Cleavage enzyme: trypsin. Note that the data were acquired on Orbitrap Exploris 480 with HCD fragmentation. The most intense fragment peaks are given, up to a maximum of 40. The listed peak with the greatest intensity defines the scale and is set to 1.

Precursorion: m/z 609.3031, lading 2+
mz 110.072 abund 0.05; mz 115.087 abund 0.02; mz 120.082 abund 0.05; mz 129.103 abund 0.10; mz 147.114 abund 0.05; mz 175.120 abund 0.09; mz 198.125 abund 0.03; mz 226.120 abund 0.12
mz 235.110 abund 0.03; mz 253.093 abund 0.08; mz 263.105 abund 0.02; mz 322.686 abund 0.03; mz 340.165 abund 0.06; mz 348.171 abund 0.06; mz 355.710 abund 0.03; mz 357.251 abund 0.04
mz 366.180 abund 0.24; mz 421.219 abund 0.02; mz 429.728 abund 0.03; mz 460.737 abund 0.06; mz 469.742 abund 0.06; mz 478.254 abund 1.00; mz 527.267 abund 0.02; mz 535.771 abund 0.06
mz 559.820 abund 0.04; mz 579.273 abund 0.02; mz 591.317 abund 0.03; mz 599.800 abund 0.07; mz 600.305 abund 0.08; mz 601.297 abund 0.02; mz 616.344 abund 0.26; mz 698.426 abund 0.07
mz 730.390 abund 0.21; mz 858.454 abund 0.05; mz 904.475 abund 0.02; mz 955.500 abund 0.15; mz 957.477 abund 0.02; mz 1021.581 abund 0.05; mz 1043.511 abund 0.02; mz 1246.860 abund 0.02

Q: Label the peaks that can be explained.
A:
175.12 y1 +R
616.34 y5
730.39 y6 +N
858.45 y7 +Q
429.73 y7(2+)
955.50 y8 +P
478.25 y8(2+)
535.77 y9(2+) +D
263.11 b2 +FD
421.22 y7-17(2+)
469.74 y8-17(2+)
235.11 a2
600.31 p-18(2+)
198.13 int(PQ-28)
226.12 int(PQ)
340.17 int(PQN)
120.08 imm(F)

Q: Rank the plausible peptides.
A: FDPQNPTKDR (prob. 99%)

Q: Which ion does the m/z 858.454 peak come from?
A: What appears at m/z 858.454 is y7, namely the last 7 residues (QNPTKDR), charge 1+.